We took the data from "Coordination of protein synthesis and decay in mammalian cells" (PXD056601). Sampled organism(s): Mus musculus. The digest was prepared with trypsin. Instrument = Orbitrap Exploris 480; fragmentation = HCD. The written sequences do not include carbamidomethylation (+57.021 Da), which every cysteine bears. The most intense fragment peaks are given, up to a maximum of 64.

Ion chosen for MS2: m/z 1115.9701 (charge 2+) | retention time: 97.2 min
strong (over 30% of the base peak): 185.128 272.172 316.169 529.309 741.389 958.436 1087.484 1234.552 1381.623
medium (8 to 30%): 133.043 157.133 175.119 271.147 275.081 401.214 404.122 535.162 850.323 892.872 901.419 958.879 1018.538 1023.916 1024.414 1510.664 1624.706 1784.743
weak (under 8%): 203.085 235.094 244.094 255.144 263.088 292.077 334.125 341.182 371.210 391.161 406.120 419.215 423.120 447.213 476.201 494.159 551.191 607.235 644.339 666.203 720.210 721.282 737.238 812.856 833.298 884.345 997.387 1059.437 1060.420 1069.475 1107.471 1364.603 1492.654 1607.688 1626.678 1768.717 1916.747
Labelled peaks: 175.119 is y1, 272.172 is y2, 401.214 is y3, 529.309 is y4, 644.339 is y5, 741.389 is y6, 901.419 is y7, 958.436 is y8, 1087.484 is y9, 1234.552 is y10, 1381.623 is y11, 1510.664 is y12, 1624.706 is y13, 812.856 is y13++, 1784.743 is y14, 892.872 is y14++, 1023.916 is y16++, 1059.437 is y17++, 185.128 is b2, 316.169 is b3, 447.213 is b4, 607.235 is b5, 721.282 is b6, 850.323 is b7, 997.387 is b8, 255.144 is y2-NH3, 1069.475 is y9-H2O, 1364.603 is y11-NH3, 1492.654 is y12-H2O, 1607.688 is y13-NH3, 833.298 is b7-NH3, 157.133 is a2, 419.215 is a4, 203.085 is int AM, 235.094 is int MM-CO, 244.094 is int NE, 263.088 is int MM, 275.081 is int CN, 292.077 is int MC, 334.125 is int AMM, 341.182 is int PDK, 391.161 is int NEF, 404.122 is int CNE, 406.120 is int MCN, 423.120 is int MMC, 494.159 is int AMMC, 535.162 is int MCNE, 551.191 is int CNEF, 133.043 is immonium C(cam), 1024.414 is y16++ iso1
Shortlist: {"IAMMCNEFFEGCPDKEPR": "very high, 99%"}
Modifications: only the fixed ones; Chemical formula: C94H143N25O30S4; Calculated monoisotopic mass: 2229.9316 Da; Error: -2.6 ppm; Matched intensity: 89%; Cleavages seen: 17 of 17; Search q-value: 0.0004; Protein match: Protein S100-A4 (S100a4, P07091); Residues: 82-99; Neutral mass: 2229.926 Da; Stretches of unproven order: none